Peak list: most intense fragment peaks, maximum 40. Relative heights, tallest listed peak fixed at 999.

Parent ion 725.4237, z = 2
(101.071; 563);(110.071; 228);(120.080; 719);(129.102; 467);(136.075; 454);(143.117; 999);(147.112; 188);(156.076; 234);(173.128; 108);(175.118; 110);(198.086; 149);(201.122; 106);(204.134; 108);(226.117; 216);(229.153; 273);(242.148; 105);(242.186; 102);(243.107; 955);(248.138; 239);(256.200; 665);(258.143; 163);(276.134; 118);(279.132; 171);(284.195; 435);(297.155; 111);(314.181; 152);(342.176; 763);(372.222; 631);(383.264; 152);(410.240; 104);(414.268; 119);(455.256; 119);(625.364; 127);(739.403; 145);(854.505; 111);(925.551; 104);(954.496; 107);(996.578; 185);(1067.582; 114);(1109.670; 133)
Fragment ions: y1 +K 147.112, y2 +G 204.134, y4 +PL 414.268, y7 +PNN 739.403, y9 +NT 954.496, y10 +L 1067.582, b2 +(cam)-IL 284.195, b3 +V 383.264, y1-H2O 129.102, a1 143.117, a2 256.200
Likeliest peptide: (cam)-ILVLNTPNNPLGK
Match confidence: 70%
Other candidates: anything else, 30%

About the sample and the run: Sample details: material: liver. Cleaved with trypsin. Fragmentation was carried out by HCD.